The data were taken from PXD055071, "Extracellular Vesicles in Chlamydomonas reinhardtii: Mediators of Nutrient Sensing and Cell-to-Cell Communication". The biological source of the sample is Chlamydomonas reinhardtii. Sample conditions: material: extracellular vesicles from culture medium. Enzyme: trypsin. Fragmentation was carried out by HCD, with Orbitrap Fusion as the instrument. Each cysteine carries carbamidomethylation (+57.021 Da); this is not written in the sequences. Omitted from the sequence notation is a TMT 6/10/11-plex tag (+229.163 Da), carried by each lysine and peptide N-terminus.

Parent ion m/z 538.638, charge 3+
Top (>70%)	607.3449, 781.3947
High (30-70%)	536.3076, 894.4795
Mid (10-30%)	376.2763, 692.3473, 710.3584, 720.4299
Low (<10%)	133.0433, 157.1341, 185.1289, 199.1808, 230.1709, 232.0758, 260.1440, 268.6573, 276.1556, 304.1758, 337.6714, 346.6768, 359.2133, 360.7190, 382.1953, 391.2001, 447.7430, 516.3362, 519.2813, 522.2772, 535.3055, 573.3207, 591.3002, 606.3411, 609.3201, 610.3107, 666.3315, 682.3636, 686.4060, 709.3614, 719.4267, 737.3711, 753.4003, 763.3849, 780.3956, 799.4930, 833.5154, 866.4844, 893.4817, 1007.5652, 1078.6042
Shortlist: {"EYSTAIIACK": "99%"}
PTMs: only the fixed ones
Chemical formula: C66[13C]8H122N14[15N]2O21S
Monoisotopic mass: 1612.8900 Da
Matched intensity: 89%
Bonds covered: 8 of 9
Organism: Chlamydomonas reinhardtii
Neutral mass: 1612.892 Da
Residues the ladder does not order: S3-T4
Fragment assignments: immonium C(cam) (133.0433), internal AI-CO (157.1341), internal AI (185.1289), whole tag (230.1709), internal AC (232.0758), y2-NH3++ (260.1440), y2++ (268.6573), y3++ (304.1758), b1 (359.2133), y4++ (360.7190), y1 (376.2763), y2-NH3 (519.2813), b2 (522.2772), y2 (536.3076), b3-H2O (591.3002), y3 (607.3449), a4 (682.3636), b4-H2O (692.3473), b4 (710.3584), y4 (720.4299), a5 (753.4003), b5-H2O (763.3849), b5 (781.3947), y5 (833.5154), a6 (866.4844), b6 (894.4795), b7 (1007.5652), b8 (1078.6042)